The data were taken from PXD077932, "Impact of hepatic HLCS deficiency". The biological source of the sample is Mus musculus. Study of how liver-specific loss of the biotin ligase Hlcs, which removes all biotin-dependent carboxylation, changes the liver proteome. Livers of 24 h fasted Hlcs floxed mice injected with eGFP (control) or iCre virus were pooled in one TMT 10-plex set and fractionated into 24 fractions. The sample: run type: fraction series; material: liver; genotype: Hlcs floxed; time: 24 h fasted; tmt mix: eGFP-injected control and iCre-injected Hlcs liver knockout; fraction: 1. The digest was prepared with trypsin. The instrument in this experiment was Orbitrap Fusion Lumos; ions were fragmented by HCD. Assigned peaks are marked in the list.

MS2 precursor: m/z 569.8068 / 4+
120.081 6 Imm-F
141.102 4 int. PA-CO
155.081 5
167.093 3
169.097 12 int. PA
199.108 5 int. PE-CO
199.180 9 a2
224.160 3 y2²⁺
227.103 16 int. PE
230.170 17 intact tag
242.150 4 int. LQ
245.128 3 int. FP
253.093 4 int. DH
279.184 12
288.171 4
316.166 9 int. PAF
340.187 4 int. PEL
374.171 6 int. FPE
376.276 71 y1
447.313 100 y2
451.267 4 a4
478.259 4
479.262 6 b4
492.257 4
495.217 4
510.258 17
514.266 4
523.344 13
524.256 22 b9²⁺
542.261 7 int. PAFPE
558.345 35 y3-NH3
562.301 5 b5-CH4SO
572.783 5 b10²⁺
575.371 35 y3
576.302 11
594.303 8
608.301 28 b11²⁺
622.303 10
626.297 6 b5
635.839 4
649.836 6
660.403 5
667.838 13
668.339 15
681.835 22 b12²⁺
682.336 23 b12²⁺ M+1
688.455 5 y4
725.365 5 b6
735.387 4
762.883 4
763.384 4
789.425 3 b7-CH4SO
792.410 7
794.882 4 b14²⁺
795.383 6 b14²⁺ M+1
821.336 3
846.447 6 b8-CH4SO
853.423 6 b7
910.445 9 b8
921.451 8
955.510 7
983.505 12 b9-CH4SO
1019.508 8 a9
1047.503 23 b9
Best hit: LIDHM[Oxidation]VQGHPAFPELQAK[TMT6plex]
Certainty: very high
Bond coverage: 13 of 17
Source protein: FGGY carbohydrate kinase domain-containing protein (Fggy, A2AJL3)
Position in protein: 338-355
Order taken from the database: L1-H4, P13-E14